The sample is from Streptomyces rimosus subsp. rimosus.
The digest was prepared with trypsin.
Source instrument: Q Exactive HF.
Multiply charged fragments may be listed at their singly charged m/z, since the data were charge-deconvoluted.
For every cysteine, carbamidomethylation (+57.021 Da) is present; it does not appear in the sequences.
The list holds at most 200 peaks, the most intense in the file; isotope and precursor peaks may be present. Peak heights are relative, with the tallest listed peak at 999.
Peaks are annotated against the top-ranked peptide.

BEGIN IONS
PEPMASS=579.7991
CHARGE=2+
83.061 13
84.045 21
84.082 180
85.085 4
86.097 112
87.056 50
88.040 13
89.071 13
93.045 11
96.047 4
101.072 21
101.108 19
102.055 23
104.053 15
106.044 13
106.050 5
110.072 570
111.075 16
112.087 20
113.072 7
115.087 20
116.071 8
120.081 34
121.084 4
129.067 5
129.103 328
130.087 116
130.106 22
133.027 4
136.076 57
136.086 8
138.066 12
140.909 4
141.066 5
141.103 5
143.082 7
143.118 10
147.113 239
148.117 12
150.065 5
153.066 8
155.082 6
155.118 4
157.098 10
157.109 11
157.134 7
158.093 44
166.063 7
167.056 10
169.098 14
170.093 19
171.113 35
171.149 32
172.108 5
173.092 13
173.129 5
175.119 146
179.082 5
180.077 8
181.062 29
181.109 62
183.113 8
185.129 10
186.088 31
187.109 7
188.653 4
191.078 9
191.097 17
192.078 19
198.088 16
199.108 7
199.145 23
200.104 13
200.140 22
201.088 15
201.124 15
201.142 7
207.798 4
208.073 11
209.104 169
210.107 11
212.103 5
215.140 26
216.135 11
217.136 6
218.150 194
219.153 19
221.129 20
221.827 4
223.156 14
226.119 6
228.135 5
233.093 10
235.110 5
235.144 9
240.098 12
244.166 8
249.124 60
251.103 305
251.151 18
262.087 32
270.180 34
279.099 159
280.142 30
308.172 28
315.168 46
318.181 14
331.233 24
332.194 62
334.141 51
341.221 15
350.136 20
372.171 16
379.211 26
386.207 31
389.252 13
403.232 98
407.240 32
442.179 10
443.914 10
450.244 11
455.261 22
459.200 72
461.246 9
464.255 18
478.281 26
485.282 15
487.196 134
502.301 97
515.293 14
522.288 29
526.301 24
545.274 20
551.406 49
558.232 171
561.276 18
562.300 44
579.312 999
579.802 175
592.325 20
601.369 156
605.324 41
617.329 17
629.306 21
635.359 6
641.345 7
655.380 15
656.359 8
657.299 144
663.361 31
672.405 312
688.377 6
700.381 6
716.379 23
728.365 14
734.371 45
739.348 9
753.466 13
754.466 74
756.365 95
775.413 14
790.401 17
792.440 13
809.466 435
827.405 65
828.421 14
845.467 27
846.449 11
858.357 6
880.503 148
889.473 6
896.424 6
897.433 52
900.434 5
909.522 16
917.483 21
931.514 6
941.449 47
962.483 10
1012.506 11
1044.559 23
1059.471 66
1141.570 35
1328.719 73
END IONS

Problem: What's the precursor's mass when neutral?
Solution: Neutral mass = 2 × (m/z − 1.00728) = 1157.584 Da.

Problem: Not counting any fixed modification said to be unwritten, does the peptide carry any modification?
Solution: No, there is none to report.

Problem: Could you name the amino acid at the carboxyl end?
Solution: K, that is, lysine.

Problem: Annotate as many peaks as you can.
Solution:
110.072,immonium H
809.466,y8
129.103,y1-H2O
672.405,y7
251.103,a2
147.113,y1
218.150,y2
84.082,immonium K-NH3
579.802,prec 2+
558.232,b5
209.104,AH internal
279.099,b2
601.369,y6
880.503,y9
657.299,b6
487.196,b4
130.087,y1-NH3
403.232,y4
502.301,y5
756.365,b7
459.200,a4
827.405,b8
181.109,AH-CO internal
332.194,y3
136.076,immonium Y
87.056,immonium N
941.449,b9
315.168,y3-NH3
158.093,AN-CO internal
171.113,AV internal
270.180,AVV internal
171.149,VV-CO internal
407.240,HAVV internal
386.207,y4-NH3
186.088,AN internal
280.142,AHA internal
522.288,y10 2+
308.172,HAV internal
379.211,AHAV internal
199.145,VV internal
130.106,y1-H2O 13C
200.140,y2-H2O
629.306,a6
350.136,b3
101.108,immonium K
219.153,y2 13C
111.075,immonium H 13C
372.171,YAH internal
655.380,y7-NH3
201.124,y2-NH3
341.221,AVVA internal
792.440,y8-NH3
88.040,a1
148.117,y1 13C
210.107,AH internal 13C
143.118,AV-CO internal
201.142,y2-H2O 13C
235.110,YA internal
85.085,immonium K-NH3 13C

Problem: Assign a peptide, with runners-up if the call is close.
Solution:
  DYAHAVVANAK 0.99

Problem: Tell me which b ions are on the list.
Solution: b2, b3, b4, b5, b6, b7, b8 and b9.

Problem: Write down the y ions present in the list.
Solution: y1, y2, y3, y4, y5, y6, y7, y8, y9 and y10.

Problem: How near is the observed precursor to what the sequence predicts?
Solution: Calc. m/z 579.7987, error +0.6 ppm.